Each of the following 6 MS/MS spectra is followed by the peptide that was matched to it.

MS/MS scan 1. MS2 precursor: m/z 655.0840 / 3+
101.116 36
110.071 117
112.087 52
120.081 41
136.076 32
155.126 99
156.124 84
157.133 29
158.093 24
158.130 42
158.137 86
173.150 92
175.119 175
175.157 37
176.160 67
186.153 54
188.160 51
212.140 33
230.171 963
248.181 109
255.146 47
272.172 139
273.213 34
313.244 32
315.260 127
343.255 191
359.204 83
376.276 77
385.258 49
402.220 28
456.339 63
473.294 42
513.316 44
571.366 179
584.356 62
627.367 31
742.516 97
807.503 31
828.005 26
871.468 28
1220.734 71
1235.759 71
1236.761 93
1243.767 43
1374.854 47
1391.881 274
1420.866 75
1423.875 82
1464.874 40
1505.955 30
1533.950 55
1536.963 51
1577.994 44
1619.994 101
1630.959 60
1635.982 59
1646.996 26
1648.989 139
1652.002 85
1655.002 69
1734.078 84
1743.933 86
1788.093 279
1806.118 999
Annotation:
175.119 → y1 +R
272.172 → y2 +P
385.258 → y3 +I
742.516 → y4 +K[+229.1629]
1391.881 → y7 +K[+229.1629]YE
1619.994 → y9 +ID
343.255 → b1 +[+229.1629]-I
456.339 → b2 +I
571.366 → b3 +D
1220.734 → b6 +K[+229.1629]YE
1577.994 → b7 +K[+229.1629]
158.093 → y1-NH3
255.146 → y2-NH3
1374.854 → y7-NH3
315.260 → a1
112.087 → R-NH3 immonium
136.076 → Y immonium
230.171 → cleaved tag
Peptide call: [+229.1629]-IIDK[+229.1629]YEK[+229.1629]IPR picked at isotope +1, 99%
Elemental formula: C83[13C]12H159N18[15N]3O22 | Theoretical neutral mass: 1961.2282 Da | Share of listed intensity explained: 41% | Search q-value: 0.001 | Protein: Nucleolar complex protein 3 homolog (NOC3L, Q8WTT2)

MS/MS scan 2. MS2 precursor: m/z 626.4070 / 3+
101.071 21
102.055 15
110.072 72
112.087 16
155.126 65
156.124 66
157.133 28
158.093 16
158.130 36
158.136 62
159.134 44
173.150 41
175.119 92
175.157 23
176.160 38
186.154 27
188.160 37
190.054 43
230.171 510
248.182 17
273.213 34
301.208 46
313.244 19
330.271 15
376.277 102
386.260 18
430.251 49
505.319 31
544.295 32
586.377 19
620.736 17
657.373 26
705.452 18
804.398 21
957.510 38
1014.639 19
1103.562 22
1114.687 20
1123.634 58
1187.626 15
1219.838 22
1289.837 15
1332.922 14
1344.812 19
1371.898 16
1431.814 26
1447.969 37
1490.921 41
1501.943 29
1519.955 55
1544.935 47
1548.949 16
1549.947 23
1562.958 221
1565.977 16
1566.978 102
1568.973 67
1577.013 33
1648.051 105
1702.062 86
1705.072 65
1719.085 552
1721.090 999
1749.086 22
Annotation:
376.277 → y1 +K[+229.1629]
505.319 → y2 +E
1219.838 → y4 +K[+229.1629]K[+229.1629]
1332.922 → y5 +L
301.208 → b1 +[+229.1629]-A
430.251 → b2 +E
544.295 → b3 +N
657.373 → b4 +L
1014.639 → b5 +K[+229.1629]
1371.898 → b6 +K[+229.1629]
273.213 → a1
102.055 → E immonium
230.171 → cleaved tag
Peptide call: [+229.1629]-AENLK[+229.1629]K[+229.1629]EK[+229.1629] picked at isotope +1, 90%
Elemental formula: C73[13C]16H154N16[15N]4O22 | Theoretical neutral mass: 1875.1965 Da | Share of listed intensity explained: 20% | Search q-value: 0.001 | Protein: Nucleoprotein TPR (TPR, P12270)

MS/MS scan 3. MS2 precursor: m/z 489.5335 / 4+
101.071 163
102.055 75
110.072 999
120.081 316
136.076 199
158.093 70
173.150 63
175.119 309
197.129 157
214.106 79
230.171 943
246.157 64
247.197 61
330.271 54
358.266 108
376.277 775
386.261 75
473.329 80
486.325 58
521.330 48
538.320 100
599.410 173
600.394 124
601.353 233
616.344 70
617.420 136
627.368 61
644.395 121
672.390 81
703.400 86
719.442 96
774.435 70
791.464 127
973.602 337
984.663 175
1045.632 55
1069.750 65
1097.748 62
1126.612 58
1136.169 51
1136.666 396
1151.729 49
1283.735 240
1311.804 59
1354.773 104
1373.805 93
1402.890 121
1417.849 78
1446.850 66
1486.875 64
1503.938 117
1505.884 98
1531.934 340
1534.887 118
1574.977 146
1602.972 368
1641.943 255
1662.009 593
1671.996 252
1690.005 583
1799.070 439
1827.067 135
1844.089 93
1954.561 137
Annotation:
175.119 → y1 +R
246.157 → y2 +A
616.344 → y5 +EQL
973.602 → y6 +K[+229.1629]
1136.666 → y7 +Y
1283.735 → y8 +F
1354.773 → y9 +A
358.266 → b1 +[+229.1629]-K
486.325 → b2 +Q
601.353 → b3 +D
672.390 → b4 +A
158.093 → y1-NH3
330.271 → a1
644.395 → a4
101.071 → Q immonium
102.055 → E immonium
120.081 → F immonium
136.076 → Y immonium
230.171 → cleaved tag
Peptide call: [+229.1629]-KQDAFYK[+229.1629]EQLAR, 95%
Elemental formula: C83[13C]8H145N21[15N]2O24 | Theoretical neutral mass: 1954.1042 Da | Share of listed intensity explained: 33% | Protein: MICOS complex subunit MIC19 (CHCHD3, Q9NX63)

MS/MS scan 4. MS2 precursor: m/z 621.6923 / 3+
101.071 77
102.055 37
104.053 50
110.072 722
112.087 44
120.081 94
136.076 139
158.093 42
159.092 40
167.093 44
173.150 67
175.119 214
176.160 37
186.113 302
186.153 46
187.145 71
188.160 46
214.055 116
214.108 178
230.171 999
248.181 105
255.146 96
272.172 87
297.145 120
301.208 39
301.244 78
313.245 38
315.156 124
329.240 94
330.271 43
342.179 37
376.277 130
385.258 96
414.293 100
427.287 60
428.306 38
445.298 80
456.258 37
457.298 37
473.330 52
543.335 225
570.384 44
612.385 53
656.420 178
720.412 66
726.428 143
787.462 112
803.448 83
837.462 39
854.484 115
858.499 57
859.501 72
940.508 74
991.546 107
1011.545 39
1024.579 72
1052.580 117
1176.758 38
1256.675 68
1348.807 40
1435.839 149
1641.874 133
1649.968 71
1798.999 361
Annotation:
175.119 → y1 +R
272.172 → y2 +P
385.258 → y3 +L
612.385 → y5 +VQ
726.428 → y6 +N
854.484 → y7 +Q
991.546 → y8 +H
158.093 → y1-NH3
255.146 → y2-NH3
837.462 → y7-NH3
342.179 → internal QNV
101.071 → Q immonium
110.072 → H immonium
112.087 → R-NH3 immonium
230.171 → cleaved tag
Peptide call: [+229.1629]-ITLSK[+100.0160]HQNVQLPR, 85%; alternatively other, 15%
Elemental formula: C79[13C]4H140N23[15N]O24 | Theoretical neutral mass: 1862.0577 Da | Share of listed intensity explained: 39% | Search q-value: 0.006 | Protein: Polypyrimidine tract-binding protein 1 (PTBP1, P26599)

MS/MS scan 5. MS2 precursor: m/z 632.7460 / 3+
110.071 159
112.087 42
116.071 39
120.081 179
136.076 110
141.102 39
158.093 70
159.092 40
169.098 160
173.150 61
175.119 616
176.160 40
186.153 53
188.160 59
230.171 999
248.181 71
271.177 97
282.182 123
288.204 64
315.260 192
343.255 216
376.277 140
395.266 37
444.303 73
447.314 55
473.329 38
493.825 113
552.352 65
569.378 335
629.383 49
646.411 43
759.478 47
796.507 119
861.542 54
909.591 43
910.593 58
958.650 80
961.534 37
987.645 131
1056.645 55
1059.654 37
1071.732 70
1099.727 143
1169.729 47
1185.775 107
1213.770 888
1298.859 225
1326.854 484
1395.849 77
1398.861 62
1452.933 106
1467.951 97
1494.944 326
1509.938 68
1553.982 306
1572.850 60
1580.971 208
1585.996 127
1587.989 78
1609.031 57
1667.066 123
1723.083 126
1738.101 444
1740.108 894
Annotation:
175.119 → y1 +R
288.204 → y2 +L
569.378 → y5 +PAI
796.507 → y7 +NI
909.591 → y8 +L
343.255 → b1 +[+229.1629]-I
444.303 → b2 +T
629.383 → b4 +GQ
493.825 → b5^2+ +K[+229.1629]
1099.727 → b6 +L
1213.770 → b7 +N
1326.854 → b8 +I
1494.944 → b10 +PA
158.093 → y1-NH3
271.177 → y2-NH3
552.352 → y5-NH3
315.260 → a1
473.329 → a3
1071.732 → a6
1185.775 → a7
1298.859 → a8
282.182 → internal IPA
395.266 → internal IPAI
112.087 → R-NH3 immonium
230.171 → cleaved tag
910.593 → y8 isotope
Peptide call: [+229.1629]-ITGQK[+229.1629]LNIPAILR picked at isotope +1, 99%
Elemental formula: C81[13C]8H157N21[15N]2O21 | Theoretical neutral mass: 1894.2133 Da | Share of listed intensity explained: 55% | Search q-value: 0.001 | Protein: PHD finger protein 14 (PHF14, O94880)

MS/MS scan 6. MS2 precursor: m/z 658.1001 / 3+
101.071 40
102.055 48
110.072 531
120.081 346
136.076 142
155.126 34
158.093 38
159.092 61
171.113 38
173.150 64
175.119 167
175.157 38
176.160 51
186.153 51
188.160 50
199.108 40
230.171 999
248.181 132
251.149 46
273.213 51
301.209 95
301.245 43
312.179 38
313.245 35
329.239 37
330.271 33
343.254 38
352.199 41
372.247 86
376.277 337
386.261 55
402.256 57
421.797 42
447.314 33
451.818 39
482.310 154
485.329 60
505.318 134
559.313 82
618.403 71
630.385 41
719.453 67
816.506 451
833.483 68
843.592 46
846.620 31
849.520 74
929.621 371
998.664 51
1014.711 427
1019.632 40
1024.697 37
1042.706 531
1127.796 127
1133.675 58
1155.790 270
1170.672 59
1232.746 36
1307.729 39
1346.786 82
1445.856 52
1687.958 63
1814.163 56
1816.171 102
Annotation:
376.277 → y1 +K[+229.1629]
505.318 → y2 +E
618.403 → y3 +L
719.453 → y4 +T
816.506 → y5 +P
301.209 → b1 +[+229.1629]-A
372.247 → b2 +A
485.329 → b3 +L
421.797 → b4^2+ +K[+229.1629]
929.621 → b5 +S
1042.706 → b6 +L
1155.790 → b7 +I
1024.697 → b6-H2O
273.213 → a1
1014.711 → a6
1127.796 → a7
102.055 → E immonium
230.171 → cleaved tag
Peptide call: [+229.1629]-AALK[+229.1629]SLIPTLEK[+229.1629] picked at isotope +1, 99%
Elemental formula: C83[13C]12H166N17[15N]3O23 | Theoretical neutral mass: 1970.2748 Da | Share of listed intensity explained: 55% | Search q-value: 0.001 | Protein: Pumilio homolog 3 (PUM3, Q15397)

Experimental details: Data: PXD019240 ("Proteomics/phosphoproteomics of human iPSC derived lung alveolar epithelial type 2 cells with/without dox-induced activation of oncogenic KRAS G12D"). The biological material was derived from Homo sapiens. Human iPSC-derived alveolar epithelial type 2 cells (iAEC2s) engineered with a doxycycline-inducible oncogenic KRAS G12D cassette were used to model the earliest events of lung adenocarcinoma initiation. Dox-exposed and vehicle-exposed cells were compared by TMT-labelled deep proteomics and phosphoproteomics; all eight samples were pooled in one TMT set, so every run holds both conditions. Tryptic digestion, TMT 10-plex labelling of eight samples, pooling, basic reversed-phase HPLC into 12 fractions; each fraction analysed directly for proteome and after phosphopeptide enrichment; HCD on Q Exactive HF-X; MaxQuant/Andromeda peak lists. Digestion: trypsin. Mass spectrometer used: Q Exactive HF-X. The peak lists were processed by MaxQuant, which moves fragments of known charge to their 1+ m/z.